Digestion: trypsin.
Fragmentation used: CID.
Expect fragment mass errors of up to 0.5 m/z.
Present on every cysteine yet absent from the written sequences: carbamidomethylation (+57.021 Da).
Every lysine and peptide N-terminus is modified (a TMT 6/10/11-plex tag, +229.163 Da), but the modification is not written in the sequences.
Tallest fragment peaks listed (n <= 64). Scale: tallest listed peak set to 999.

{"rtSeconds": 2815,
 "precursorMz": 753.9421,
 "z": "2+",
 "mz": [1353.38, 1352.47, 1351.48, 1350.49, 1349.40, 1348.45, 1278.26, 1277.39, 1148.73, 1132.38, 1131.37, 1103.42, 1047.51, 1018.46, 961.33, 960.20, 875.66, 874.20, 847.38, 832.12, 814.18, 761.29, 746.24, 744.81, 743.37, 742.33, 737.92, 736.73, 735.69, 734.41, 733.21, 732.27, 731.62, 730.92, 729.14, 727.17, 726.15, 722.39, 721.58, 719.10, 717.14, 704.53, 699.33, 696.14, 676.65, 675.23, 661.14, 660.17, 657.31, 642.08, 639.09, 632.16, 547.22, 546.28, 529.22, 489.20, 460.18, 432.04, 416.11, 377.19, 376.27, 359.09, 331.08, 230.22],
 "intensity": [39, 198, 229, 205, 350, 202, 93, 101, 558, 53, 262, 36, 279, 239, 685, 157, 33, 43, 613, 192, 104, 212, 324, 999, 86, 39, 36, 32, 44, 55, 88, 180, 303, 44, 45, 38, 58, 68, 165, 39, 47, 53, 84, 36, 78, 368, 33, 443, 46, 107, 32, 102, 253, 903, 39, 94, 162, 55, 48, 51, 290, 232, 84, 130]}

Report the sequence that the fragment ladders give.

The neutral mass of the precursor (m/z 753.9421, 2+) is 1505.870 Da.

We read the y series from the C-terminus, starting from water plus a proton (19.018):
y1 376.27: +357.25 = K(+229.16)
y2 489.20: +112.93 = L/I
y3 546.28: +57.08 = G
y4 675.23: +128.95 = E
y5 746.24: +71.01 = A
y6 847.38: +101.14 = T
y8 1047.51: +200.13 = tentatively A + E, or L/I + S, or T + V, order unknown
y9 1148.73: +101.22 = T
What is left from the last y ion to MH+: 358.15 = E with the terminal +229.16

b series | from N-terminus | start H+ (1.007):
b1 359.09: +358.08 = E with the terminal +229.16
b2 460.18: +101.09 = T
b4 660.17: +199.99 = tentatively A + E, or L/I + S, or T + V, order unknown
b5 761.29: +101.12 = T
b6 832.12: +70.83 = A
b7 961.33: +129.21 = E
b8 1018.46: +57.13 = G
b9 1131.37: +112.91 = L/I
The whole peptide (MH+ - H2O) lies 357.50 above the last b ion, matching K(+229.16)

These singly charged ions give only part of the sequence: ET{199.99}TAEGLK. Read L as L or I.

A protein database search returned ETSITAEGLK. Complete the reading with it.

SI weighs 200.116, for the gap of 199.99.
The peptide's calculated mass is 1505.871 Da.

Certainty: near certain
Peaks accounted for: 744.81 [p-H2O++], 546.28 [y3], 961.33 [b7], 847.38 [y6], 1148.73 [y9], 660.17 [b4], 675.23 [y4], 746.24 [y5], 376.27 [y1], 1047.51 [y8], 1131.37 [b9], 1018.46 [b8], 359.09 [b1], 761.29 [b5], 832.12 [b6], 460.18 [b2], 642.08 [b4-H2O], 632.16 [a4], 489.20 [y2], 743.37 [b5-H2O], 331.08 [a1], 432.04 [a2], 1132.38 [b9 M+1], 377.19 [y1 M+1], 657.31 [y4-H2O], 1103.42 [a9], 661.14 [b4 M+1]